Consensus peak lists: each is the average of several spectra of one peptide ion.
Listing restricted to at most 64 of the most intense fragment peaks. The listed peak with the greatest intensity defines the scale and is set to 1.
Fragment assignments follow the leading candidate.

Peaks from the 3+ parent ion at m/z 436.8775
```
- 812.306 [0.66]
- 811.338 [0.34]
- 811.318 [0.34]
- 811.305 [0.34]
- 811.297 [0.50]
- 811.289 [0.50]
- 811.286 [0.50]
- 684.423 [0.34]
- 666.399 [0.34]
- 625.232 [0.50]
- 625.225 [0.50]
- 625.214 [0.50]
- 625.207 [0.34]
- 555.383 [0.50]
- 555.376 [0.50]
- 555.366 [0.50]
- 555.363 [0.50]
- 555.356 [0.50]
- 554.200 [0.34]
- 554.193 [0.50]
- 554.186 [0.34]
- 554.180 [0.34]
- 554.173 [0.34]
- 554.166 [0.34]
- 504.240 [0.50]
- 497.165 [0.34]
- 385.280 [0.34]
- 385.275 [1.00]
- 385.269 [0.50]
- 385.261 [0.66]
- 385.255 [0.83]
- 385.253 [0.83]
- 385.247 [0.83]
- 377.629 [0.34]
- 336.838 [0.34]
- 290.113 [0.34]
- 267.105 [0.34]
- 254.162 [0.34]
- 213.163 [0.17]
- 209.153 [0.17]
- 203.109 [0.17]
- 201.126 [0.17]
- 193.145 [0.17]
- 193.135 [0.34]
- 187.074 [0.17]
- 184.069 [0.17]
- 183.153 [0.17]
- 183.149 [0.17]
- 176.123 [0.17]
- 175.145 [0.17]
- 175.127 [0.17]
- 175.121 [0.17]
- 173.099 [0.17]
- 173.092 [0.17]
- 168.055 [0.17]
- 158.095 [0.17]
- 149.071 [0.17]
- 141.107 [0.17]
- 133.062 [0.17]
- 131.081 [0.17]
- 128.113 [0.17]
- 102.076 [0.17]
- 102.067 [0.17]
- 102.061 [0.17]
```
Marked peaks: 158.10 y1-NH3; 175.12 y1; 193.14 y3²⁺; 267.11 b2; 377.63 b7²⁺; 385.26 y3; 497.17 b4; 554.19 b5; 555.36 y5; 625.23 b6; 666.40 y6-H2O; 684.42 y6; 811.29 b8
Leading candidate: HEDDGAEGIPLR
ID confidence: high
Molecular formula: C54H85N17O21
Calculated monoisotopic mass: 1307.6106 Da
Intensity explained: 22%
Cleavages seen: 8 of 11
Order not shown by the fragments: H1-E2, P10-L11

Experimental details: Sample organism: Zea mays. Fragmentation technique: CID.